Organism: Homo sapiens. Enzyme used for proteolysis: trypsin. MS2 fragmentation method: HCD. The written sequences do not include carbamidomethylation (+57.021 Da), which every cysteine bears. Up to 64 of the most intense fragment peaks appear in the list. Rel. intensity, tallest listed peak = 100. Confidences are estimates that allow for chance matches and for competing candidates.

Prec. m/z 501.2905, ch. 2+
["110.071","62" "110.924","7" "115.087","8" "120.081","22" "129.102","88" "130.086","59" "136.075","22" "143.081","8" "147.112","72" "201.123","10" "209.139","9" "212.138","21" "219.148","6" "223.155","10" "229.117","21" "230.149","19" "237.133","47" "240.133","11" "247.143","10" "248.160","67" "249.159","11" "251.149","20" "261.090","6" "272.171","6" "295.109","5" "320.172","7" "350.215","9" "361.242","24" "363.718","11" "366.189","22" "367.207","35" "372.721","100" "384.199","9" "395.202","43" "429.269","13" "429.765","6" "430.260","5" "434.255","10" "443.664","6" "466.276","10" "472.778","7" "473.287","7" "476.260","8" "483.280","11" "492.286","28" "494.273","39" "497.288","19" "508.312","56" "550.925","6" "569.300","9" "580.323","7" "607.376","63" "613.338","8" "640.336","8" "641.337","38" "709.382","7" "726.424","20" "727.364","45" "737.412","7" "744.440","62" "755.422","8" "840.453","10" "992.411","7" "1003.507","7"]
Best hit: GSLHVFLTK
Estimated confidence: confident
Mass error: -4.1 ppm
Matched intensity: 78%
Protein's organism: Homo sapiens
Neutral mass: 1000.566 Da
Stretches of unproven order: none
What each peak is: 110.07: immonium H | 120.08: immonium F | 129.10: y1-H2O | 130.09: y1-NH3 | 147.11: y1 | 201.12: int. SL | 209.14: int. HV-CO | 219.15: int. VF-CO | 223.16: int. LH-CO | 230.15: a3 | 237.13: int. HV | 240.13: b3-H2O | 247.14: int. VF | 248.16: y2 | 251.15: int. LH | 350.22: int. LHV | 361.24: y3 | 363.72: y6-H2O^2 | 367.21: a4 | 372.72: y6^2 | 384.20: int. HVF | 395.20: b4 | 429.27: y7^2 | 466.28: a5 | 472.78: y8^2 | 476.26: b5-H2O | 492.29: precursor-H2O^2 | 494.27: b5 | 497.29: int. LHVF | 508.31: y4 | 607.38: y5 | 641.34: b6 | 726.42: y6-H2O | 744.44: y6